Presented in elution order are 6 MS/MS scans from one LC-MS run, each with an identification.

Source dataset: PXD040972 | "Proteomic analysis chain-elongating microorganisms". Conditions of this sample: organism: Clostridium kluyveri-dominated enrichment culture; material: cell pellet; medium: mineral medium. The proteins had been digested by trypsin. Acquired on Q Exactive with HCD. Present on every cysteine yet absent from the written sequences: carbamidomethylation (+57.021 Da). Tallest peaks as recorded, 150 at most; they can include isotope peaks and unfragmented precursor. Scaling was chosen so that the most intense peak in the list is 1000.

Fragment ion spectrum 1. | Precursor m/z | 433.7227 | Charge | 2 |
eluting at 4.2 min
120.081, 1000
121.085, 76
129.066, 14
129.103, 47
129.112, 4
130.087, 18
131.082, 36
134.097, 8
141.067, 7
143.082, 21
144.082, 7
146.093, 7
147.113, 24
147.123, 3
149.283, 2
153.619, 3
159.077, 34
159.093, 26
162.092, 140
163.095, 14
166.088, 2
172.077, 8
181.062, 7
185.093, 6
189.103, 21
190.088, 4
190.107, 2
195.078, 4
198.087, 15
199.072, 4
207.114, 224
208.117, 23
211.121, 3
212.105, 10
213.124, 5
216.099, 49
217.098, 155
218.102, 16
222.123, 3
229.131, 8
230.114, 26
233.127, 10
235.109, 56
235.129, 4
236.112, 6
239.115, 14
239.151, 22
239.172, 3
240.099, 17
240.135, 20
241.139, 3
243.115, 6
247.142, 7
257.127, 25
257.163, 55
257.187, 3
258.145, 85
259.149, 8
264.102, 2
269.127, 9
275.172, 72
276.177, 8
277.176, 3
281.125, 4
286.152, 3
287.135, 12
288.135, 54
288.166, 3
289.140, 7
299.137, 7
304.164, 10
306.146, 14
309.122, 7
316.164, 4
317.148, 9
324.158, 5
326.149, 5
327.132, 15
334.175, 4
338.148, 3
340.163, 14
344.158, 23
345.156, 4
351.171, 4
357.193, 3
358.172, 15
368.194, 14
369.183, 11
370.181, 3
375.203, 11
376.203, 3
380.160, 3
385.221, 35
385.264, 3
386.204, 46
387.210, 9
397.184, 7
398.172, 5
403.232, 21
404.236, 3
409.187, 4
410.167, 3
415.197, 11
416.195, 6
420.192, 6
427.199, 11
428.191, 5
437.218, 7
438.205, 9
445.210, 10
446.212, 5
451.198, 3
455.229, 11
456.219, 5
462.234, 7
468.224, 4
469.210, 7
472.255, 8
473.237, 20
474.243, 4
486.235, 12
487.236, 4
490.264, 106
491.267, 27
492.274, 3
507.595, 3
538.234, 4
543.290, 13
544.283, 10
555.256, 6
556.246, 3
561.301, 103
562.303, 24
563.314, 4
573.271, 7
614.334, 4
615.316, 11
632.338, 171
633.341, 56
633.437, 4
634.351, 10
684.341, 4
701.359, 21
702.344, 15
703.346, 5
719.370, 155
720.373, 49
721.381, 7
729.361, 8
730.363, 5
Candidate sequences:
1. FSAASQQK [high]
Modified residues: none
Calculated mass: 865.4294 Da
Explained intensity: 81%
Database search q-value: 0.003
Measured neutral mass: 865.431 Da
Ion assignments:
147.113	y1 +K
275.172	y2 +Q
403.232	y3 +Q
490.264	y4 +S
561.301	y5 +A
632.338	y6 +A
719.370	y7 +S
235.109	b2 +FS
306.146	b3 +A
129.103	y1-H2O
130.087	y1-NH3
257.163	y2-H2O
258.145	y2-NH3
385.221	y3-H2O
386.204	y3-NH3
472.255	y4-H2O
473.237	y4-NH3
543.290	y5-H2O
614.334	y6-H2O
615.316	y6-NH3
701.359	y7-H2O
702.344	y7-NH3
217.098	b2-H2O
288.135	b3-H2O
207.114	a2
131.082	int. SA-CO
141.067	int. SA-H2O
143.082	int. AA
159.077	int. SA
198.087	int. SQ-H2O
212.105	int. SAA-H2O
216.099	int. SQ
229.131	int. QQ-CO
230.114	int. SAA
257.127	int. QQ
269.127	int. ASQ-H2O
287.135	int. ASQ
317.148	int. SAAS
326.149	int. SQQ-H2O
344.158	int. SQQ
358.172	int. AASQ
415.197	int. ASQQ
120.081	Imm-F
121.085	Imm-F isotope
208.117	a2 isotope
218.102	b2-H2O isotope
236.112	b2 isotope
259.149	y2-NH3 isotope
276.177	y2 isotope
289.140	b3-H2O isotope
387.210	y3-NH3 isotope
404.236	y3 isotope
474.243	y4-NH3 isotope
491.267	y4 isotope
492.274	y4 2nd isotope
562.303	y5 isotope
633.341	y6 isotope
703.346	y7-NH3 isotope
720.373	y7 isotope
721.381	y7 2nd isotope

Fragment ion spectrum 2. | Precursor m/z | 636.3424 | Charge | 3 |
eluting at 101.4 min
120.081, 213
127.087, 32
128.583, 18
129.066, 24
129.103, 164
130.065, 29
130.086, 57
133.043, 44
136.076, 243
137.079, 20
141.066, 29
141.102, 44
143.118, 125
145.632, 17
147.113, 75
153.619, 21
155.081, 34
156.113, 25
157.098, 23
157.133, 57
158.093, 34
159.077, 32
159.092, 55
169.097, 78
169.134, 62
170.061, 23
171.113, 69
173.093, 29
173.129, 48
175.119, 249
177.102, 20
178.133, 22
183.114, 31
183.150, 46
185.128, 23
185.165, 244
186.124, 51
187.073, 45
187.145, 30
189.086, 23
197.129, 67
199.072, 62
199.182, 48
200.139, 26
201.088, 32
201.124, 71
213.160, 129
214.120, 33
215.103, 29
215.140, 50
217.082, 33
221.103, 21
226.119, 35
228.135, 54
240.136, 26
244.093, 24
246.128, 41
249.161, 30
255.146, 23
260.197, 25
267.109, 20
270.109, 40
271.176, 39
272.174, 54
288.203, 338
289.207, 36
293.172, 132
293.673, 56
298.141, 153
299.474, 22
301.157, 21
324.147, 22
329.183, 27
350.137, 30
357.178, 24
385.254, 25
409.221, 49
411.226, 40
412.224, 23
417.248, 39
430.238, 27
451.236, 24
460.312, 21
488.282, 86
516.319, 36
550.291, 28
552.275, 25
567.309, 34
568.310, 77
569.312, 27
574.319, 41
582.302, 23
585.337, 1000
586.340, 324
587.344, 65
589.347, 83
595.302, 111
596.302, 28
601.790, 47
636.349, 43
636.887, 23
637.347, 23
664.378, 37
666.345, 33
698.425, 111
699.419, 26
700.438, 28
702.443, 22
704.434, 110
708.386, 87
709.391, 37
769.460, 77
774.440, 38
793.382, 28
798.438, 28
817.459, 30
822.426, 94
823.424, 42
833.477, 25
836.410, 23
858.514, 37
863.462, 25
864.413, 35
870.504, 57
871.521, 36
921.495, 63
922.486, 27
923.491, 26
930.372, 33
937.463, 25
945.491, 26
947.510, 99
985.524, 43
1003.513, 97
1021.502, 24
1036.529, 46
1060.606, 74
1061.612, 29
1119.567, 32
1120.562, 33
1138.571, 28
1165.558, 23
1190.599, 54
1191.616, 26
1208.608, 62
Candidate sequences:
1. GTLHWINVDTAIPAEIR picked at isotope +1 [high]
Modified residues: none
Calculated mass: 1905.0108 Da
Explained intensity: 53%
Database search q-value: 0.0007
Measured neutral mass: 1906.005 Da (M+1 peak)
Ion assignments:
175.119	y1 +R
288.203	y2 +I
417.248	y3 +E
488.282	y4 +A
585.337	y5 +P
293.172	y5 2+
698.425	y6 +I
769.460	y7 +A
870.504	y8 +T
985.524	y9 +D
159.077	b2 +GT
409.221	b4 +LH
595.302	b5 +W
708.386	b6 +I
822.426	b7 +N
921.495	b8 +V
1036.529	b9 +D
1208.608	b11 +TA
158.093	y1-NH3
271.176	y2-NH3
568.310	y5-NH3
141.066	b2-H2O
1119.567	b10-H2O
1190.599	b11-H2O
567.309	a5
141.102	int. PA-CO
155.081	int. TA-H2O
157.133	int. AI-CO
169.097	int. PA
173.093	int. TA
185.128	int. AI
186.124	int. NV-CO
187.145	int. TL-CO
189.086	int. DT-CO
197.129	int. TL-H2O
199.072	int. DT-H2O
200.139	int. IN-CO
201.088	int. AE
214.120	int. NV
215.103	int. VD
215.140	int. TL
217.082	int. DT
228.135	int. IN
298.141	int. PAE
324.147	int. HW
411.226	int. IPAE
159.092	Imm-W
289.207	y2 isotope
293.673	y5 2+ isotope
569.312	y5-NH3 isotope
586.340	y5 isotope
587.344	y5 2nd isotope
596.302	b5 isotope
709.391	b6 isotope
823.424	b7 isotope
1120.562	b10-H2O isotope

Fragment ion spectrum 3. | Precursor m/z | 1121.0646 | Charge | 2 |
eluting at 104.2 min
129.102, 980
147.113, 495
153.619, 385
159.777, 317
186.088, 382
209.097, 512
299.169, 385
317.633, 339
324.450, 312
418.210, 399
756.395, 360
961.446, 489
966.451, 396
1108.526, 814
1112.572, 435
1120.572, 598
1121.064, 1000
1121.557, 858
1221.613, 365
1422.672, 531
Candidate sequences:
1. KEGYVQISNIFLETAENER picked at isotope +1 [fairly high]
Modified residues: none
Calculated mass: 2239.1121 Da
Explained intensity: 25%
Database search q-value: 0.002
Measured neutral mass: 2240.115 Da (M+1 peak)
Ion assignments:
418.210	y3 +NER
961.446	y8
1108.526	y9 +F
1221.613	y10 +I
1422.672	y12 +SN

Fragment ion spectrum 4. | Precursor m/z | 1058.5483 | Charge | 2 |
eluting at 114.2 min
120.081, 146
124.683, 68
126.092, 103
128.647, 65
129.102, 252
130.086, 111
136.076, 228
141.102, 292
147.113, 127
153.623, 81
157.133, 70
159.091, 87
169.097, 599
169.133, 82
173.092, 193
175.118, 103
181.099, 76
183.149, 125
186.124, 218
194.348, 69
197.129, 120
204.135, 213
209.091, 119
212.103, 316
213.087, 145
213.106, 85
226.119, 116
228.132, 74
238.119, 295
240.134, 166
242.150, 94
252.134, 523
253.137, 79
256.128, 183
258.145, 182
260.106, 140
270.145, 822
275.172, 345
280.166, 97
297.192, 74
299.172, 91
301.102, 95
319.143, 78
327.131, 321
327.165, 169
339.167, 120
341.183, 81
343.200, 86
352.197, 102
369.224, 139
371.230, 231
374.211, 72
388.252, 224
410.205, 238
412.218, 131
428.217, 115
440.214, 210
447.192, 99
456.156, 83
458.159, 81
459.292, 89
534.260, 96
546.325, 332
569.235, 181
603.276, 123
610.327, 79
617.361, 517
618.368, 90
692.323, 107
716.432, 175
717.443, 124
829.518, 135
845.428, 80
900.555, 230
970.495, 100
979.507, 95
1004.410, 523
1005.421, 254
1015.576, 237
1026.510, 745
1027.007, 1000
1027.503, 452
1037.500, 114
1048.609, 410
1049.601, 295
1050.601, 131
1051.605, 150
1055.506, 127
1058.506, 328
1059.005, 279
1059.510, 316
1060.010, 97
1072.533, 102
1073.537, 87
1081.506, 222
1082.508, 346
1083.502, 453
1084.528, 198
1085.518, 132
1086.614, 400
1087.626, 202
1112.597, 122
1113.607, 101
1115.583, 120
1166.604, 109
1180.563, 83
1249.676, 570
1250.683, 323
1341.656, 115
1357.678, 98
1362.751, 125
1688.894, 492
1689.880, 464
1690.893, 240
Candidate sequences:
1. ASPATPDNLYADALVASALAGK [high]
Modified residues: none
Calculated mass: 2115.0848 Da
Explained intensity: 44%
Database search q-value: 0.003
Measured neutral mass: 2115.082 Da
Ion assignments:
147.113	y1 +K
204.135	y2 +G
275.172	y3 +A
388.252	y4 +L
459.292	y5 +A
546.325	y6 +S
617.361	y7 +A
716.432	y8 +V
829.518	y9 +L
900.555	y10 +A
1015.576	y11 +D
1086.614	y12 +A
1249.676	y13 +Y
1362.751	y14 +L
1688.894	y17 +PDN
979.507	y20 2+ +PAT
256.128	b3 +ASP
327.165	b4 +A
428.217	b5 +T
129.102	y1-H2O
130.086	y1-NH3
186.124	y2-H2O
258.145	y3-NH3
371.230	y4-NH3
970.495	y20-H2O 2+
238.119	b3-H2O
410.205	b5-H2O
1083.502	b11-H2O
228.132	a3
299.172	a4
242.150	int. LAG
252.134	int. PAT-H2O
270.145	int. PAT
327.131	int. PDN
343.200	int. ASAL
440.214	int. PDNL
603.276	int. PDNLY
136.076	Imm-Y
253.137	int. PAT-H2O isotope
618.368	y7 isotope
1087.626	y12 isotope
1250.683	y13 isotope

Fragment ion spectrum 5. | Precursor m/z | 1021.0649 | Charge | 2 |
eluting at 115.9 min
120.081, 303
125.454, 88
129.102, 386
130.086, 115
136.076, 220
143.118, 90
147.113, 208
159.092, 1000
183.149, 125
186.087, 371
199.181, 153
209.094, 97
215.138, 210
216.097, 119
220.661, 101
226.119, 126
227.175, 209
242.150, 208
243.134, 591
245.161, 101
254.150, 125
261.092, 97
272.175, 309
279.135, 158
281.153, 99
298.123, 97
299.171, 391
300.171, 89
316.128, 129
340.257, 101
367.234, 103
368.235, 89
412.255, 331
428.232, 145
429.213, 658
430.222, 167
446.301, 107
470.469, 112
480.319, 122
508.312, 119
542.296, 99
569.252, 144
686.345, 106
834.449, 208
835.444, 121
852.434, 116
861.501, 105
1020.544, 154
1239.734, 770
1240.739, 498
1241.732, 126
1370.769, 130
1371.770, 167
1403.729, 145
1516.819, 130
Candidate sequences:
1. IEWIQMPDVEQVLALKK picked at isotope +1 [fairly high]
2. GQILLLANNNESSIQSVIK [very low]
More than one sequence is compatible with the scan.
Modified residues: none
Calculated mass: 2039.1125 Da
Explained intensity: 48%
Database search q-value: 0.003
Measured neutral mass: 2040.115 Da (M+1 peak)
Ion assignments (top candidate):
147.113	y1 +K
1239.734	y11
1370.769	y12 +M
243.134	b2 +IE
429.213	b3 +W
542.296	b4 +I
129.102	y1-H2O
130.086	y1-NH3
215.138	a2
412.255	int. QVLA
569.252	int. PDVEQ
159.092	Imm-W
1240.739	y11 isotope
1241.732	y11 2nd isotope
1371.770	y12 isotope

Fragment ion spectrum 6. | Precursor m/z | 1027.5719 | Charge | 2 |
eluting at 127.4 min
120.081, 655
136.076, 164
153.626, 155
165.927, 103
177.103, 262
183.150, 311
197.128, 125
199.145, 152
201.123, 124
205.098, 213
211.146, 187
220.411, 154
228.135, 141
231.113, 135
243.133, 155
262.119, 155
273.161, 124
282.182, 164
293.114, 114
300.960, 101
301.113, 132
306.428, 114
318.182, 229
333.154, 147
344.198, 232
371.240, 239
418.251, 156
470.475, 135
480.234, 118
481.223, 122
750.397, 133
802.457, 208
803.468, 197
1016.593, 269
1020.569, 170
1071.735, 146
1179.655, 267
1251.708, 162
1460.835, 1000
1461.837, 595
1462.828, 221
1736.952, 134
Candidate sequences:
1. GFLFGAPIAYTLGAGFVPVR picked at isotope +1 [fairly high]
Modified residues: none
Calculated mass: 2052.1197 Da
Explained intensity: 62%
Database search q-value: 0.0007
Measured neutral mass: 2053.129 Da (M+1 peak)
Ion assignments:
371.240	y3 +PVR
802.457	y8
1016.593	y10 +TL
1179.655	y11 +Y
1460.835	y14 +PIA
205.098	b2 +GF
318.182	b3 +L
177.103	a2
183.150	int. PI-CO
197.128	int. VP
211.146	int. PI
282.182	int. API
333.154	int. GAGF
344.198	int. FVP
120.081	Imm-F
136.076	Imm-Y
1461.837	y14 isotope
1462.828	y14 2nd isotope